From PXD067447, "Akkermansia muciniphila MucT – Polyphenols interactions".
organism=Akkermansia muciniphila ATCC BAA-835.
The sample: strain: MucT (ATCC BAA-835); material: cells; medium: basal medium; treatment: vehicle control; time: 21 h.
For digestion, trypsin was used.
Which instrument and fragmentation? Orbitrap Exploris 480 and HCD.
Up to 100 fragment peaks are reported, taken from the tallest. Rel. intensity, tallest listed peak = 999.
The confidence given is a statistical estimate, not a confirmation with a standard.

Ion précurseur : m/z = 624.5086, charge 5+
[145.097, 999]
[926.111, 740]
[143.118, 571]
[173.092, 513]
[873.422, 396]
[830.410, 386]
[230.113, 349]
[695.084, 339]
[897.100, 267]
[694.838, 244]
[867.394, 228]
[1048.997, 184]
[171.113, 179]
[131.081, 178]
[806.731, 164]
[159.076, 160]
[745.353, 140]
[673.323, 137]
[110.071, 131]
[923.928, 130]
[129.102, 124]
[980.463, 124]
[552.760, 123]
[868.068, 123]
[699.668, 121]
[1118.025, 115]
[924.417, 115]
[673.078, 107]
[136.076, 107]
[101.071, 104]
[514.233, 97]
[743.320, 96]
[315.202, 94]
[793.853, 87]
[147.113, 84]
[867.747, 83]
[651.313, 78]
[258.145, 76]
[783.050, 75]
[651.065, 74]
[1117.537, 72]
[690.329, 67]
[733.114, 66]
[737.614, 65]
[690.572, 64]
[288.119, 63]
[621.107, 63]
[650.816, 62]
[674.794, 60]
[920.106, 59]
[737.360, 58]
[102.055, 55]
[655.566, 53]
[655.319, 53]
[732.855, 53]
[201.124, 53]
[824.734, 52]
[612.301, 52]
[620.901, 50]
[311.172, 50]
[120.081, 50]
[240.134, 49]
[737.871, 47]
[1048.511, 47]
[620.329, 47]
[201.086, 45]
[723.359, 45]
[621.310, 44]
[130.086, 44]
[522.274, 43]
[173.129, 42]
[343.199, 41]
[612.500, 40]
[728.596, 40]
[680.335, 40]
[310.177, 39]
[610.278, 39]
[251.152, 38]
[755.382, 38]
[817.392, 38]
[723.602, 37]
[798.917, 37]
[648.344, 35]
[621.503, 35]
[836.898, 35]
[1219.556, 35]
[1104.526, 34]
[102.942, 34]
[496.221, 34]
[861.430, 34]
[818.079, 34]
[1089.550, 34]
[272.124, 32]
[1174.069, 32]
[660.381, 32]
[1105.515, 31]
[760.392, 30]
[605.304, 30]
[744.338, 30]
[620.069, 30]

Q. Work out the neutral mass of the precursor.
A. Take the m/z, subtract 1.00728, multiply what remains by 5, and you get 3117.507 Da.

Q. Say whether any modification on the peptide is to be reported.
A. No, nothing to report.

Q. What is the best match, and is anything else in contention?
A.
1. TAGLSAEAALHHLLFTHEDVGRYDTCYK - secure

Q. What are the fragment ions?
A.
102.06,imm. E
110.07,imm. H
120.08,imm. F
129.10,y(1)-H2O+
130.09,y(1)-NH3+
131.08,SA-CO internal
136.08,imm. Y
143.12,GL-CO internal
145.10,a(2)+
147.11,y(1)+
159.08,SA internal
171.11,GL internal
173.09,b(2)+
173.13,LS-CO internal
201.09,AE internal
201.12,LS internal
230.11,b(3)+
240.13,GLS-H2O internal
251.15,LH internal
258.15,GLS internal
272.12,AEA internal
288.12,SAE internal
310.18,y(2)+
315.20,a(4)+
343.20,b(4)+
496.22,y(4)-H2O+
514.23,y(4)+
552.76,y(9)++
610.28,y(10)++
612.30,b(7)-H2O+
620.90,parent-H2O^5
621.11,parent-NH3^5
621.31,parent-NH3^5 iso1
674.79,y(11)++
699.67,y(17)+++
743.32,y(12)++
745.35,y(18)+++
783.05,y(19)+++
793.85,y(13)++
806.73,y(20)+++
830.41,y(21)+++
867.39,y(14)++
873.42,y(22)+++
897.10,y(23)+++
923.93,y(15)++
926.11,y(24)+++
980.46,y(16)++
1049.00,y(17)++
1104.53,y(9)+
1117.54,y(18)++
1174.07,y(19)++
1219.56,y(10)+

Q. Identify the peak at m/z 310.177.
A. m/z 310.177 = y(2)+; the last 2 residues (YK), charge 1+.

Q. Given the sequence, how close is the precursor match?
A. Since the calculated m/z is 624.5068, the error works out to +2.8 ppm.

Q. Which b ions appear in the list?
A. b2, b3 and b4.